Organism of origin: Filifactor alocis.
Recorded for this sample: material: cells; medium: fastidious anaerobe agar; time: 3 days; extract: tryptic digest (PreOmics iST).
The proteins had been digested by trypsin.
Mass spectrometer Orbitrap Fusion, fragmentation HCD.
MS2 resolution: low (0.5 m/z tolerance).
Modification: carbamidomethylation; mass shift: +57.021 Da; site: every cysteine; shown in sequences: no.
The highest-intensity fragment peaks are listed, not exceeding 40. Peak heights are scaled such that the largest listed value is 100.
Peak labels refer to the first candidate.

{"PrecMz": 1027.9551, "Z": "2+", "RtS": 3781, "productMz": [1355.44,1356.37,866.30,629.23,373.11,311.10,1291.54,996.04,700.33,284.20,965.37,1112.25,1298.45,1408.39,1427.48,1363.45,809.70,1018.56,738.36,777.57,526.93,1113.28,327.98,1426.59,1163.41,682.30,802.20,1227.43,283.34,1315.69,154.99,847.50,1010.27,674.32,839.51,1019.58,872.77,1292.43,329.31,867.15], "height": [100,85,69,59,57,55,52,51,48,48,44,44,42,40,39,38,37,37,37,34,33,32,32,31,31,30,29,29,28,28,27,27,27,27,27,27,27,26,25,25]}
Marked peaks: 738.36: y6, 866.30: y8, 965.37: y9, 1112.25: y10, 1227.43: y11, 1298.45: y12, 1355.44: y13, 1426.59: y14, 373.11: b4, 629.23: b6, 700.33: b7, 329.31: y3-H2O, 154.99: b2-H2O, 284.20: b3-H2O, 682.30: b7-H2O, 1018.56: precursor-H2O++, 867.15: y8 isotope, 1113.28: y10 isotope, 1356.37: y13 isotope
Top candidate: ATEAQQAGADFVGAEDM(ox)AEK
Match confidence: confident
Next best: none
Modified residues: oxidation on M17; Mass error: +2.8 ppm; Share of listed intensity explained: 55%; Cleavages seen: 9 of 19; Protein match: Large ribosomal subunit protein uL1 (rplA, D6GQ79); Residues: 84-103; Species: Filifactor alocis; Observed mass: 2053.896 Da; Residues whose order the peaks leave open: A1-A4, G13-A14, E15-K20